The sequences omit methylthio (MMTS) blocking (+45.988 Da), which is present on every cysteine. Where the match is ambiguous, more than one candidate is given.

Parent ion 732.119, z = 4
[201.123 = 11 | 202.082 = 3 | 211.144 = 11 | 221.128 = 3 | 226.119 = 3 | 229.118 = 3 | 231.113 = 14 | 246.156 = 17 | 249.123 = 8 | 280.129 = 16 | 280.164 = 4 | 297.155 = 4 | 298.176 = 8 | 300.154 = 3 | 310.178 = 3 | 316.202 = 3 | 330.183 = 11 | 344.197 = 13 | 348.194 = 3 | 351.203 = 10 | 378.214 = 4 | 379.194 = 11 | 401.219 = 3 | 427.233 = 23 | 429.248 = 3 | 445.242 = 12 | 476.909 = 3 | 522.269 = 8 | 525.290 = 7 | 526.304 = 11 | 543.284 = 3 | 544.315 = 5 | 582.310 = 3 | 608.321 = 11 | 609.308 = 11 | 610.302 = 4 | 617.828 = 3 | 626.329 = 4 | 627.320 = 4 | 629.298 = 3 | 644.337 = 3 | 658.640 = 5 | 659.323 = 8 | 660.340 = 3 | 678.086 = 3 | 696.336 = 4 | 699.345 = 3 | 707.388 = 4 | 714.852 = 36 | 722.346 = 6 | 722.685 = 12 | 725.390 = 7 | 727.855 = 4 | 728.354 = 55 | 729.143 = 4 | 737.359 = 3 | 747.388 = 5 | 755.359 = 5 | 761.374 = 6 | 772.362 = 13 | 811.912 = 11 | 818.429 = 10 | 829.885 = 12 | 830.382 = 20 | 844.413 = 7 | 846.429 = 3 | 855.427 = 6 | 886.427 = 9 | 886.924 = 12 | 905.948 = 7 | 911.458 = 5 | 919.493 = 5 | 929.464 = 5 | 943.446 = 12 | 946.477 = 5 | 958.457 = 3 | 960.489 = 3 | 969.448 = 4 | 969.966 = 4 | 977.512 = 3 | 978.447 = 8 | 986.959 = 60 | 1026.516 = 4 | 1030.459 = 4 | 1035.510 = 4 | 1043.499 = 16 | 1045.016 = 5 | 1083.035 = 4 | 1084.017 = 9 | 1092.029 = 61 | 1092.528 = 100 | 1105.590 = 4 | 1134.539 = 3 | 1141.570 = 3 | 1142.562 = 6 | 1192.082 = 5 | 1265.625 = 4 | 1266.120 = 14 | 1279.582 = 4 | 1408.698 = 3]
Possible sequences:
1. QAPVFTVPLSNIDDLREGENAHFEAR 99%
PTMs: none
Formula: C128H197N37O42
Cleavages seen: 17 of 25
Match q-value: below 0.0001
Protein: LOW QUALITY PROTEIN: titin (LOC103524768, A0A3Q0IN52)
Precursor neutral mass: 2924.447 Da
Residues whose order the peaks leave open: Q1-P3, L15-E17, G18-E19, N20-A21, F23-E24, A25-R26
Interpreted peaks: 201.123 = TV internal | 202.082 = SN internal | 211.144 = PL internal | 221.128 = FT-28 internal | 229.118 = ID internal | 231.113 = FT-18 internal | 246.156 = y2 | 249.123 = FT internal | 280.129 = b3-17 | 280.164 = TVP-18 internal | 297.155 = b3 | 298.176 = TVP internal | 330.183 = VFT-18 internal | 344.197 = PVF internal | 348.194 = VFT internal | 378.214 = b4-18 | 379.194 = b4-17 | 445.242 = PVFT internal | 476.909 = y12(3+) | 522.269 = y4 | 525.290 = b5-18 | 543.284 = b5 | 544.315 = PVFTV internal | 626.329 = b6-18 | 627.320 = b6-17 | 629.298 = y16(3+) | 644.337 = b6 | 659.323 = y5 | 714.852 = y12(2+) | 725.390 = b7-18 | 727.855 = p-17(4+) | 728.354 = y19(3+) | 761.374 = y20(3+) | 772.362 = y13(2+) | 829.885 = y14(2+) | 830.382 = y14(2+)+i | 844.413 = y7 | 886.427 = y15(2+) | 886.924 = y15(2+)+i | 943.446 = y16(2+) | 978.447 = y17-17(2+) | 986.959 = y17(2+) | 1030.459 = y9 | 1043.499 = y18(2+) | 1083.035 = y19-18(2+) | 1092.029 = y19(2+) | 1092.528 = y19(2+)+i | 1141.570 = y20(2+) | 1192.082 = y21(2+) | 1265.625 = y22(2+)

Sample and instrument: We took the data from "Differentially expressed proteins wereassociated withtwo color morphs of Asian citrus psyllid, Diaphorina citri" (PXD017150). Sample organism: Diaphorina citri. Protease: trypsin. These spectra were measured on Q Exactive.